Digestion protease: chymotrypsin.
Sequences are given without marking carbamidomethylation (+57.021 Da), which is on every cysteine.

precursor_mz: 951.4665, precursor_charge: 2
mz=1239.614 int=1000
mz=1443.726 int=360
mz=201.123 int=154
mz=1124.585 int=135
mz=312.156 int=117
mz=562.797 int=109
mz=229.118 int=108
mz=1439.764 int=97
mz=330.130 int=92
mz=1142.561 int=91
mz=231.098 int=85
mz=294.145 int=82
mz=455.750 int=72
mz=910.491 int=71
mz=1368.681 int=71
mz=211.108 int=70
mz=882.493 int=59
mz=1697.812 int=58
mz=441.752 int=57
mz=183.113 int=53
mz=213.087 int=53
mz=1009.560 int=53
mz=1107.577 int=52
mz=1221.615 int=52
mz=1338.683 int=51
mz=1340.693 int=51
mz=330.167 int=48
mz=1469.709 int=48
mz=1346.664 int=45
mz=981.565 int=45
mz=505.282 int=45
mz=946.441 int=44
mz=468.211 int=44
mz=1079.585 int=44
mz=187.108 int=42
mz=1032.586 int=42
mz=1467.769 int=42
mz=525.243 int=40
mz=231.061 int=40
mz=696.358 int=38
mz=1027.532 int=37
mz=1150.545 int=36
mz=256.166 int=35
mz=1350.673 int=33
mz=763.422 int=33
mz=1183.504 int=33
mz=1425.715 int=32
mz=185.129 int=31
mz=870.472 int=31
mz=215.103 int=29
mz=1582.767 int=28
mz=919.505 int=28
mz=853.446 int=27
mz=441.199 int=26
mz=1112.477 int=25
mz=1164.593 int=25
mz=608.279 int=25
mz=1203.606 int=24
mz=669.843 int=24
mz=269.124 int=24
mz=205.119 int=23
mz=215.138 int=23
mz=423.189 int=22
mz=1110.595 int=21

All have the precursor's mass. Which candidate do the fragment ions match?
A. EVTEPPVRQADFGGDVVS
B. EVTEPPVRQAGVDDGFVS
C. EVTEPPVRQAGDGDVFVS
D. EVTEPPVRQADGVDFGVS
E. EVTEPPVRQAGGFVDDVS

Final answer: E, EVTEPPVRQAGGFVDDVS. Looking at matched b and y ions, we get 8 for A, 9 for B, 9 for C, 8 for D and 13 for E.

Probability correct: 0.99
What each peak is: {"187.11": "y2-H2O", "201.12": "a2", "205.12": "y2", "211.11": "b2-H2O", "229.12": "b2", "312.16": "b3-H2O", "330.13": "VDD internal", "330.17": "b3", "441.20": "b4-H2O", "1079.59": "a10", "1107.58": "b10", "1150.55": "y11", "1164.59": "b11", "1203.61": "b12-H2O", "1221.62": "b12", "1340.69": "a13", "1346.66": "y13", "1350.67": "b13-H2O", "1368.68": "b13", "1425.72": "y14-H2O", "1439.76": "a14", "1443.73": "y14", "1467.77": "b14", "1582.77": "b15", "1697.81": "b16"}